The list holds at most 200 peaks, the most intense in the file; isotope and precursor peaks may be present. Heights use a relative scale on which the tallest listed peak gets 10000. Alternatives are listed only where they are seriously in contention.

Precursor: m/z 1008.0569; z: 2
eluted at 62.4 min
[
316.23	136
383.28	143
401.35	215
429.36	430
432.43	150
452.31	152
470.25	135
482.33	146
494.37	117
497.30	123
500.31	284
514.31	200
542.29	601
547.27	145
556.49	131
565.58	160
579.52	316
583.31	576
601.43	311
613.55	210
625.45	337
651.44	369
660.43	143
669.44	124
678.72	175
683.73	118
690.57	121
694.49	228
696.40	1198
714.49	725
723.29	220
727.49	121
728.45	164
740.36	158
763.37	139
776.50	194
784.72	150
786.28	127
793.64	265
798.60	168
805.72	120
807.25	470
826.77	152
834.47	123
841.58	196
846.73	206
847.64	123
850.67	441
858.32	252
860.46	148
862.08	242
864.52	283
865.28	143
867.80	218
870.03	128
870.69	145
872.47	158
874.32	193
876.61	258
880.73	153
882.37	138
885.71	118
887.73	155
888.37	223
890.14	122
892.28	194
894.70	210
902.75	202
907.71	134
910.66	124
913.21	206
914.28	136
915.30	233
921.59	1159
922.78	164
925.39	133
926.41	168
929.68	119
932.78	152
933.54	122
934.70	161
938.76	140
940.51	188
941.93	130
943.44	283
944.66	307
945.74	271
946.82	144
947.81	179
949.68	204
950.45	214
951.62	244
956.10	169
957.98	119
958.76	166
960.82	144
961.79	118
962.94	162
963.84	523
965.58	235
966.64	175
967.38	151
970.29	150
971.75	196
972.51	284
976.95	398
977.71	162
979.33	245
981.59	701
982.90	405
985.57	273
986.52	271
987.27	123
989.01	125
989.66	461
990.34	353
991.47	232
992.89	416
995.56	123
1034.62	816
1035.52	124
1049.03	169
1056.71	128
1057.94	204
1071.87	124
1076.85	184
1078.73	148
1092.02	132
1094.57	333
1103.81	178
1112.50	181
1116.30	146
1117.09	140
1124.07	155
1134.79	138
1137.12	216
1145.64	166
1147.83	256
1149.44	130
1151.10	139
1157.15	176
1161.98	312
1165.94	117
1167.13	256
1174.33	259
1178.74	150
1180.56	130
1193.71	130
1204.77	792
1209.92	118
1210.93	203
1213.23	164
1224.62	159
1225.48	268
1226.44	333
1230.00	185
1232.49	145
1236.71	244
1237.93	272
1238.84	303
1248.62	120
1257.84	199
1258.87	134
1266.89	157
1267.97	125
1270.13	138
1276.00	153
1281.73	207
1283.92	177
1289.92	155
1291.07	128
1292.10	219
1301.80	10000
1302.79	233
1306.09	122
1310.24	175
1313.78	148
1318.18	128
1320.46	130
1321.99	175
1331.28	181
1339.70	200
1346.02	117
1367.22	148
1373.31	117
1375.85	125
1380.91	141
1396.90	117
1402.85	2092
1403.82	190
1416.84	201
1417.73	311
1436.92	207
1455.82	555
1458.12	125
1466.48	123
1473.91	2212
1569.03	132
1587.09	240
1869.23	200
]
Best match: ISDLIATPGLINLDFADVK (99%)
Modified residues: none
Error: +0.3 ppm
Share of listed intensity explained: 43%
Bond coverage: 12 of 18
Protein: Cell division protein FtsZ (ftsZ, P17865)
Protein positions: 197-215
Organism: Bacillus subtilis
Specificity: one end was not made by the enzyme
Annotation:
- y5, 579.52
- y6, 694.49
- y8, 921.59
- y9, 1034.62
- y10, 1147.83
- y11, 1204.77
- y12, 1301.80
- y12^2+, 651.44
- y13, 1402.85
- y14, 1473.91
- y15, 1587.09
- y18^2+, 951.62
- b4, 429.36
- b5, 542.29
- b6, 613.55
- b7, 714.49
- b10, 981.59
- b14, 1436.92
- b18, 1869.23
- y14-18, 1455.82
- b7-18, 696.40
- b8-18, 793.64
- a4, 401.35
- y8 isotope, 922.78
- y9 isotope, 1035.52
- y12 isotope, 1302.79
- y13 isotope, 1403.82

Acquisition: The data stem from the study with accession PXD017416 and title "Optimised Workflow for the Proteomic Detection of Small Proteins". The sample comes from Bacillus subtilis subsp. subtilis str. 168. The sample: strain: 168 trp+; material: cells (intracellular proteins); extract: Arg-C digest; method: LTQ Orbitrap Elite, CID. Ions fragmented via CID. Low-resolution MS/MS; allow 0.5 m/z on fragment masses.